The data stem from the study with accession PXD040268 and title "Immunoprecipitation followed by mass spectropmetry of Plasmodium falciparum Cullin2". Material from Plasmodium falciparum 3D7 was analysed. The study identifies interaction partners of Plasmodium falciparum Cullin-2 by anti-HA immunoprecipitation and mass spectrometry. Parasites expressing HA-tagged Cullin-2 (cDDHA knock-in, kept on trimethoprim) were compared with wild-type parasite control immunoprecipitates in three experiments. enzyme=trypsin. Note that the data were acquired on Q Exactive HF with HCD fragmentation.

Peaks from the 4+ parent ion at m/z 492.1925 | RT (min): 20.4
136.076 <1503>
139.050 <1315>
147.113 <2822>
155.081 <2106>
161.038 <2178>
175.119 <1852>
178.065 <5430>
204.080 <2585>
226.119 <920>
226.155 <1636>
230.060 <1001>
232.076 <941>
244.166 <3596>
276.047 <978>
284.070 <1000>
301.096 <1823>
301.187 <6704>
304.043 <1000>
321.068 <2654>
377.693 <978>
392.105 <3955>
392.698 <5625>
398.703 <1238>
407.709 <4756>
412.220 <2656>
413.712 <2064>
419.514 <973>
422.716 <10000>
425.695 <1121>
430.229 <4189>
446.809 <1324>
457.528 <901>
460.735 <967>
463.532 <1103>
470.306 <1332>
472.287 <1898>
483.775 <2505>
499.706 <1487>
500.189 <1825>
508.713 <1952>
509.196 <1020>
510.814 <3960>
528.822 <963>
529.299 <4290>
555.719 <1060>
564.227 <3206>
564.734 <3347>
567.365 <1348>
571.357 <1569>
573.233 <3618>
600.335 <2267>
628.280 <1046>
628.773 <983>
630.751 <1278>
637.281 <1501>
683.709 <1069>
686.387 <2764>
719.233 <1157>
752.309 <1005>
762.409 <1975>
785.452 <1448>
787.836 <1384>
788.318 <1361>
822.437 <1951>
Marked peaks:
* 147.113 = y1 +K
* 244.166 = y2 +P
* 301.187 = y3 +G
* 430.229 = y4 +E
* 529.299 = y5 +V
* 600.335 = y6 +A
* 573.233 = y10^2+
* 637.281 = y11^2+ +K
* 463.532 = y12^3+ +D
* 752.309 = y13^2+ +D
* 321.068 = b2 +C(+57.02)C(+57.02)
* 392.105 = b3 +A
* 683.709 = b11^2+
* 719.233 = b12^2+ +A
* 226.155 = y2-H2O
* 412.220 = y4-H2O
* 564.227 = y10-H2O^2+
* 628.280 = y11-H2O^2+
* 628.773 = y11-NH3^2+
* 564.734 = y10-H2O^2+ isotope
Top hit: C(+57.02)C(+57.02)AADDKEAC(+57.02)FAVEGPK + a calcium ion in place of two protons (+37.947 Da) (site open) (0.90)
Protein match: Albumin (ALB, P02769)
Residues: 581-597
Species: Bos taurus
Neutral mass: 1964.741 Da